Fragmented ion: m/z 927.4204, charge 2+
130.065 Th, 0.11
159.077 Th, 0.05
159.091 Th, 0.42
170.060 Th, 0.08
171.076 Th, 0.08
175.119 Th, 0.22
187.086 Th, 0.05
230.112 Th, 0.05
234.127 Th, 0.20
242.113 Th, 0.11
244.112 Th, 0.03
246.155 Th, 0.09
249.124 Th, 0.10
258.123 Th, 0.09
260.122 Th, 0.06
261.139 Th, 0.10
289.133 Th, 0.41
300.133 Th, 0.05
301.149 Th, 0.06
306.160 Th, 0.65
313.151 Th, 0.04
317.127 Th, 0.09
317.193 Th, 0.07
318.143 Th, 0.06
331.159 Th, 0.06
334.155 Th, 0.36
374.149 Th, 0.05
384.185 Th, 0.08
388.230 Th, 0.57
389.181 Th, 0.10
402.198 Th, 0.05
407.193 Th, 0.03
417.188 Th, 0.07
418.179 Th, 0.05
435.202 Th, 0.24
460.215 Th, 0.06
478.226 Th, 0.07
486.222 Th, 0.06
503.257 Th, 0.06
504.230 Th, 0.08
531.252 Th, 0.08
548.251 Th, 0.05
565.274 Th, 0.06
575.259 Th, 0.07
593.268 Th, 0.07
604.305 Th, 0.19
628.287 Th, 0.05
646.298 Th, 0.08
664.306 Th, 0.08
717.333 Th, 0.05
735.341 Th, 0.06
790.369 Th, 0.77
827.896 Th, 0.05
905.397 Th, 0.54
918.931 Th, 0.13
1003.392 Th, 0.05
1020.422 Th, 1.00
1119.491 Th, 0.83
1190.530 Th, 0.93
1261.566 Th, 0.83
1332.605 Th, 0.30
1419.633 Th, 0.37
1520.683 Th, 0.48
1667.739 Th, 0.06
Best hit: WFTSAAAVDDGETDAAAR
Est. probability: 0.99
Modifications: none
Calculated mass: 1852.8228 Da
Mass error: +1.9 ppm
Share of listed intensity explained: 82%
Assigned peaks:
mz,ion
159.077,int. SA
159.091,Imm-W
175.119,y1
230.112,int. SAA
242.113,int. TSA-H2O
246.155,y2
249.124,int. FT
260.122,int. TSA
301.149,int. SAAA
306.160,a2
317.193,y3
331.159,int. TSAA
334.155,b2
388.230,y4
407.193,int. FTSA
417.188,b3-H2O
435.202,b3
503.257,y5
504.230,b4-H2O
565.274,a5
575.259,b5-H2O
593.268,b5
604.305,y6
646.298,b6-H2O
664.306,b6
717.333,b7-H2O
735.341,b7
790.369,y8
905.397,y9
1003.392,y10-NH3
1020.422,y10
1119.491,y11
1190.530,y12
1261.566,y13
1332.605,y14
1419.633,y15
1520.683,y16
1667.739,y17

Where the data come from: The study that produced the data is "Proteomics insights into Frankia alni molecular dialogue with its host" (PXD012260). The sample originates from Frankia alni ACN14a. Recorded for this sample: strain: ACN14a. Digestion: trypsin. The mass spectrometer used for acquisition was Q Exactive.